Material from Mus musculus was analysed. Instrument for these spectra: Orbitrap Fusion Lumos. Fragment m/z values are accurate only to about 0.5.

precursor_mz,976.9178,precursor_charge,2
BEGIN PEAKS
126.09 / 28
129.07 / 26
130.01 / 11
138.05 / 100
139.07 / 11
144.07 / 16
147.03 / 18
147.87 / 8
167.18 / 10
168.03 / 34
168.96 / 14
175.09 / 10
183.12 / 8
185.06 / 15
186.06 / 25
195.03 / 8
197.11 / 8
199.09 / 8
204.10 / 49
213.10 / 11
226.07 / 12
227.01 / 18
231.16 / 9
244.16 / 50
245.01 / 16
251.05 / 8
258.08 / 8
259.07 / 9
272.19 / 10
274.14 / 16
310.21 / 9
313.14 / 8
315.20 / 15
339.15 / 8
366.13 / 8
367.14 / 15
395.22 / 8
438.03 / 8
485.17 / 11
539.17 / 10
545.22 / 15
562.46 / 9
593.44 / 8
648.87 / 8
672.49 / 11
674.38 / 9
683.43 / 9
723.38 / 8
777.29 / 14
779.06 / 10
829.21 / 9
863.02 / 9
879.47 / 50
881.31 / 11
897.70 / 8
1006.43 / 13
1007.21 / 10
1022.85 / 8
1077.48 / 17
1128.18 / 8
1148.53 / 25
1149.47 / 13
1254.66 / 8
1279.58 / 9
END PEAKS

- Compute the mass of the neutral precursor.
  1951.821 Da, where the mass equals 2 times (m/z − 1.00728).

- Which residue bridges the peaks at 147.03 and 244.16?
  Gap: 97.13 | Match: proline (P) | Residue mass: 97.05

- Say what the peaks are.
  147.03 (y1 +K), 244.16 (y2 +P), 315.20 (y3 +A), 545.22 (y5 +TE), 674.38 (y6 +E), 226.07 (b2 +[Ammonia-loss]-QN), 339.15 (b3 +L), 777.29 (b7), 1006.43 (b9 +ND), 1077.48 (b10 +A), 1148.53 (b11 +A), 1279.58 (b12 +M), 129.07 (y1-H2O), 1149.47 (b11 isotope)

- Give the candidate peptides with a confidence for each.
  [Ammonia-loss]-QNLEGDHNDAAMETEAPK
Probability: 0.99

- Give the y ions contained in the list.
  y1, y2, y3, y5 and y6.